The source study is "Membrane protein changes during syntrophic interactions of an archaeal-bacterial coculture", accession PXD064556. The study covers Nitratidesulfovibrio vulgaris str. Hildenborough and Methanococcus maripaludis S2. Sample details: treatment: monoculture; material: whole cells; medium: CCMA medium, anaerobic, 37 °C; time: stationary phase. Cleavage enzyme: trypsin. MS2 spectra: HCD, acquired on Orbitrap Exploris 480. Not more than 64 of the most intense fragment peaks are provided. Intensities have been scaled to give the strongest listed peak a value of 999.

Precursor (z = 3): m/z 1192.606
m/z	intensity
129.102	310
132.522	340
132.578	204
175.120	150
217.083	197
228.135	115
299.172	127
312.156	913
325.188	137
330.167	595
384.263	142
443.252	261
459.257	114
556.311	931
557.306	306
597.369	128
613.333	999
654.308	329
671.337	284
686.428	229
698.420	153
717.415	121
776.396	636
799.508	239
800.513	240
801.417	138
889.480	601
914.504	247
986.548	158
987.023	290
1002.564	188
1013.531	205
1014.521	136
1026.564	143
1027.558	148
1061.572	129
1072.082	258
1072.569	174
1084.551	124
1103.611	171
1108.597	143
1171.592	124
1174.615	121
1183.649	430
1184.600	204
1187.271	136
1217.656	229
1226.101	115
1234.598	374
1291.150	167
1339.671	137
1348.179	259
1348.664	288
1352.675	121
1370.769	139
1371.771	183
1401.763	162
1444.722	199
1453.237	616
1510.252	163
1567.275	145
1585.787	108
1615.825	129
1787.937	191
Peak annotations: y(1)-H2O = 129.10 | b(2) = 217.08 | int. IN = 228.14 | int. ALN = 299.17 | b(3)-H2O = 312.16 | int. NPI = 325.19 | b(3) = 330.17 | b(4) = 443.25 | y(5) = 459.26 | y(6) = 556.31 | y(7) = 613.33 | b(6)-NH3 = 654.31 | b(6) = 671.34 | y(8) = 776.40 | y(9) = 889.48 | y(10) = 1002.56 | y(11) = 1103.61 | b(10) = 1108.60 | y(12) = 1217.66 | y(23)²⁺ = 1234.60 | y(24)²⁺ = 1291.15 | y(27)-NH3²⁺ = 1444.72 | y(27)²⁺ = 1453.24 | y(28)²⁺ = 1510.25 | y(29)²⁺ = 1567.28
Likeliest peptide: DTIINNPINIGEDETDKEYALNTILYGPPGTGK (firm)
Modifications: none
Elemental formula: C157H247N39O56
Matched intensity: 55%
Bond coverage: 15 of 32
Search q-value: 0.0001
Taxon: Methanococcus maripaludis
Measured neutral mass: 3574.796 Da
Stretches of unproven order: D1-T2, P7-N9, G11-L21, P29-K33